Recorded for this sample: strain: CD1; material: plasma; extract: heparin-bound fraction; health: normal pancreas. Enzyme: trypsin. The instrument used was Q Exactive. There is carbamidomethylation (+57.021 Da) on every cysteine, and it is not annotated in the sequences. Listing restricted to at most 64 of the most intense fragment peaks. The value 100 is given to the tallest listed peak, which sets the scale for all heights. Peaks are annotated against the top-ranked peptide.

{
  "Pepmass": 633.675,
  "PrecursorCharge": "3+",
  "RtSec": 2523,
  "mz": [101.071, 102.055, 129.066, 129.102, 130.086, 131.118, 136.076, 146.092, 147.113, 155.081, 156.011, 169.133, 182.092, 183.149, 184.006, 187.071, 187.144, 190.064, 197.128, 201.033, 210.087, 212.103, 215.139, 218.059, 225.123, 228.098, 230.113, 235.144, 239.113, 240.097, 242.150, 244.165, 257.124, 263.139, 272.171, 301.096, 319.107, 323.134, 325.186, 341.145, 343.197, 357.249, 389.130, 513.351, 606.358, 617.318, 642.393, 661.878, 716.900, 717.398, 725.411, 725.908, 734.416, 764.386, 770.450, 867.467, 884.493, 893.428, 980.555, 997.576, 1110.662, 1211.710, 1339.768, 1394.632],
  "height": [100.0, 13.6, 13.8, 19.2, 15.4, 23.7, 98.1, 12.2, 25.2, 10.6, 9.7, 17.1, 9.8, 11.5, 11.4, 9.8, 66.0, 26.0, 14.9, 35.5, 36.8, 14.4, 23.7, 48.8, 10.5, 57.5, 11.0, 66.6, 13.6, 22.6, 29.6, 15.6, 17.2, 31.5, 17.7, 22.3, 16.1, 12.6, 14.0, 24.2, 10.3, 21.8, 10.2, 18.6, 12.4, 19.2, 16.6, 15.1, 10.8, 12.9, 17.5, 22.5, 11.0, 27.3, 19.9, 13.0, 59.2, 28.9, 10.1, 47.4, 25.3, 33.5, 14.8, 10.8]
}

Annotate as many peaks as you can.
immonium Q (101.071) | y7 (884.493) | b2 (218.059) | y8 (997.576) | y10 (1211.710) | a2 (190.064) | y9 (1110.662) | y1 (147.113) | y12-NH3++ (725.908) | b3-H2O (301.096) | y3 (357.249) | y6 (770.450) | y1-H2O (129.102) | y4 (513.351) | y12-H2O++ (725.411) | y5 (642.393) | b3 (319.107) | y1-NH3 (130.086) | y11-NH3++ (661.878) | y11 (1339.768) | TLQ-H2O internal (325.186) | immonium E (102.055) | y7-NH3 (867.467) | y10++ (606.358) | y12++ (734.416) | TLQ internal (343.197) | y8-NH3 (980.555)

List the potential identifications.
GCTLQQTLLNQERPIK
Est. probability: 99%

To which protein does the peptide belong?
Fibrinogen beta chain (Fgb, Q8K0E8), residues 99 to 114.

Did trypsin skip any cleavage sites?
The peptide contains none.

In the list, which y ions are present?
y1, y3, y4, y5, y6, y7, y8, y9, y10, y11 and y12.